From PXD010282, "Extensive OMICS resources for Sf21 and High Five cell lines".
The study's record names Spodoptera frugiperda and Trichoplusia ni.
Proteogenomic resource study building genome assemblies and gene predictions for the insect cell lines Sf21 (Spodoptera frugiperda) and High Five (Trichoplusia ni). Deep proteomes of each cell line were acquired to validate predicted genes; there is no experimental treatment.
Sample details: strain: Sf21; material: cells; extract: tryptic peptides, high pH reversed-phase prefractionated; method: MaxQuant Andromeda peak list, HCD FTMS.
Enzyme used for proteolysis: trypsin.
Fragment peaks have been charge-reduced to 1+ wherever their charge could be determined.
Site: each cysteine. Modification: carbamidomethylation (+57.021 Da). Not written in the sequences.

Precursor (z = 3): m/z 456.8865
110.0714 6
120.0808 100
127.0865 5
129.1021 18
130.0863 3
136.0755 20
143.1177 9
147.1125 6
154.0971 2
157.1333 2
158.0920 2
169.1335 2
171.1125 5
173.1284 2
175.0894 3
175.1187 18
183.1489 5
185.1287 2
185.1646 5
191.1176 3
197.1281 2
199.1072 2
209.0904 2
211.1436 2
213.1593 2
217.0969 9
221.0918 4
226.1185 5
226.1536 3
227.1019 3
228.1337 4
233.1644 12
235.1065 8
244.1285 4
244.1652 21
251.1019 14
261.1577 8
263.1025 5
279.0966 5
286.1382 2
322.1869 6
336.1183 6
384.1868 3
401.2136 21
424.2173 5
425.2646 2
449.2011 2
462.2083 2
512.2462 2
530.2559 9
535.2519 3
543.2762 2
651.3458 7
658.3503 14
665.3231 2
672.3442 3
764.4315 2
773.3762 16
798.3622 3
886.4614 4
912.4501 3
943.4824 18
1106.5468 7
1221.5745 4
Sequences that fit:
#1 FDYGLDKEPER (prob. 99%)
Modifications: none
Elemental formula: C61H89N15O21
Calculated mass: 1367.6357 Da
Precursor error: +1.4 ppm
Matched intensity: 65%
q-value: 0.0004
Stretches of unproven order: P9-E10
Peak assignments:
mz,ion
120.0808,Imm-F
401.2136,y3
136.0755,Imm-Y
175.1187,y1
943.4824,y8
773.3762,y6
658.3503,y5
251.1019,internal DY-CO
530.2559,y4
143.1177,internal GL-CO
235.1065,a2
1106.5468,y9
336.1183,internal DYG
263.1025,b2
171.1125,internal GL
279.0966,internal DY
244.1285,internal DK
221.0918,internal YG
886.4614,y7
1221.5745,y10
227.1019,internal EP
384.1868,y3-NH3
512.2462,y4-H2O
158.0920,y1-NH3
209.0904,internal EP-H2O
449.2011,internal DYGL
286.1382,internal GLD
199.1072,internal EP-CO